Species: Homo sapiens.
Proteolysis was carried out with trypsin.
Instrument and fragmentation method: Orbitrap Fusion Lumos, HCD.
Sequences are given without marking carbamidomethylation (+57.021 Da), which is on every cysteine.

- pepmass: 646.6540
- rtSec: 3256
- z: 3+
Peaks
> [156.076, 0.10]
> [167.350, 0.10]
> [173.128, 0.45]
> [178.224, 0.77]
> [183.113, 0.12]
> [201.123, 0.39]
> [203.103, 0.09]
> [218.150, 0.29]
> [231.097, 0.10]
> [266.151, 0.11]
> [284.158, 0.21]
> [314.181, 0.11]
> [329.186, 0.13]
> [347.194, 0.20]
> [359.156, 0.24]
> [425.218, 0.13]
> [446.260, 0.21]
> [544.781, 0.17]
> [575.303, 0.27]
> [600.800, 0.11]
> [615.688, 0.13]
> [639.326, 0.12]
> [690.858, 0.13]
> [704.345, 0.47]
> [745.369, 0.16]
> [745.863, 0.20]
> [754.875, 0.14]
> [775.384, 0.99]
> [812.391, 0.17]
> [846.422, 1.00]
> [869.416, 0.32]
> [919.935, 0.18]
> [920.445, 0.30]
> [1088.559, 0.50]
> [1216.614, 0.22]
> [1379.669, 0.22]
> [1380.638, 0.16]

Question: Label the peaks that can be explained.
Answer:
- 218.15: y2 +AK
- 347.19: y3 +E
- 446.26: y4 +V
- 575.30: y5 +E
- 704.35: y6 +E
- 775.38: y7 +A
- 846.42: y8 +A
- 1088.56: y9 +K[GG]
- 544.78: y9^2+
- 1216.61: y10 +Q
- 1379.67: y11 +Y
- 869.42: y14^2+ +TEQ
- 919.94: y15^2+ +T
- 201.12: b2 +VT
- 329.19: y3-H2O
- 745.37: y12-H2O^2+
- 745.86: y12-NH3^2+
- 183.11: b2-H2O
- 284.16: b3-H2O
- 173.13: a2
- 203.10: internal TT
- 231.10: internal TE
- 314.18: internal K[GG]A
- 359.16: internal TEQ
- 920.45: y15^2+ iso1

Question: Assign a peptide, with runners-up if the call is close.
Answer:
- VTTEQYQK[GG]AAEEVEAK (99%)